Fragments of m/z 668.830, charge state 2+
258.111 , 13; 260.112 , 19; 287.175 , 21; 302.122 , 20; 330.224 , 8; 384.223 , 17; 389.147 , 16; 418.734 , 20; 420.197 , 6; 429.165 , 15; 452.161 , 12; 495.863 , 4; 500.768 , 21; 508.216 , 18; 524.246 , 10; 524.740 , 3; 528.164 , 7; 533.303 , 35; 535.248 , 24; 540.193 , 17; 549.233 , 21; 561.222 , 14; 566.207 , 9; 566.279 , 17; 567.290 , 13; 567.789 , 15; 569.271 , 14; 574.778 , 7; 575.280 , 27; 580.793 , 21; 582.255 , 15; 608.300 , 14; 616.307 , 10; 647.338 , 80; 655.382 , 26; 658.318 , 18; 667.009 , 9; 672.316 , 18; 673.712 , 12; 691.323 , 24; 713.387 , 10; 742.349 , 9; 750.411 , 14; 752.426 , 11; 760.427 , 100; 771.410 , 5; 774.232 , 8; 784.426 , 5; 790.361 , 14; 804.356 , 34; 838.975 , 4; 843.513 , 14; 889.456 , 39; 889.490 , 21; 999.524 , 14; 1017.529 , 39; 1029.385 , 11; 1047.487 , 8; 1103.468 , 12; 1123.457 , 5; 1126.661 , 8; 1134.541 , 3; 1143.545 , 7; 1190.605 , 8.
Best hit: STMQELNSRLAS (confidence 99%)
PTMs: none; Theoretical neutral mass: 1335.6453 Da; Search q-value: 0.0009; Protein's organism: Homo sapiens; Precursor neutral mass: 1335.645 Da; Order taken from the database: S1-M3, Q4-E5, S8-R9
Annotated peaks:
ion	m/z
y5+	533.303
y6+	647.338
y7+	760.427
y9+	1017.529
b7+	804.356
b9+	1047.487
b9++	524.246
b10++	580.793
b11++	616.307
y9-H2O+	999.524
y10-NH3++	566.279
b10-NH3+	1143.545
int(MQE)	389.147

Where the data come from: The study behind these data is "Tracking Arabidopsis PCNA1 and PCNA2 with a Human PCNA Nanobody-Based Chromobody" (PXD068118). The specimen is from Arabidopsis thaliana. The sample: material: flower buds; treatment: pull-down with RFP-Trap; extract: formaldehyde cross-linked RFP-Trap immunoprecipitate. The proteins had been digested by trypsin. Recorded on timsTOF Pro 2.